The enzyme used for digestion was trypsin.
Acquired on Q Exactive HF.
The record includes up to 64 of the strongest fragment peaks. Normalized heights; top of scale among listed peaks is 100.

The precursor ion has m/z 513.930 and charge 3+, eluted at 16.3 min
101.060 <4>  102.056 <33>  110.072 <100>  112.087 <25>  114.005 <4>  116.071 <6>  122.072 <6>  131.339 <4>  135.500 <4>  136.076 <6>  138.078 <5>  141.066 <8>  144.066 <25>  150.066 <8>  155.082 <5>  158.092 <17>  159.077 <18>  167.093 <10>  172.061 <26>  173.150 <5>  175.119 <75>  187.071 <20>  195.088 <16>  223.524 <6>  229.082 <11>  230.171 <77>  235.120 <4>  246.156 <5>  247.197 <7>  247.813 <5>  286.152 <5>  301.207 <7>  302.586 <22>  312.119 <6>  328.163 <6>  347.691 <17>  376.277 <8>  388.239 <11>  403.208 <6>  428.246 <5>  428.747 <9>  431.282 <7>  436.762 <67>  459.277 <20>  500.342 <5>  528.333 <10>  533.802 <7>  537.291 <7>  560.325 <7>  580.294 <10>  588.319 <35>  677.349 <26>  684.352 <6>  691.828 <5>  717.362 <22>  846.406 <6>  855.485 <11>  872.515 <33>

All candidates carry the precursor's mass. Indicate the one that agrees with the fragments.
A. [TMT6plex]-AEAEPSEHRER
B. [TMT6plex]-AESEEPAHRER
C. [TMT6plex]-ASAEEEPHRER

Candidate C. The b and y ions that match come to 2 for A, 2 for B and 8 for C.

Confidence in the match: very high
Identified fragments:
175.119	y1
347.691	y5²⁺
301.207	b1
388.239	b2
459.277	b3
588.319	b4
717.362	b5
846.406	b6
158.092	y1-NH3
286.152	y2-H2O
580.294	y4-NH3
677.349	y5-NH3
403.208	y6-H2O²⁺
431.282	a3
560.325	a4
102.056	E immonium
110.072	H immonium
112.087	R-NH3 immonium
230.171	tag ion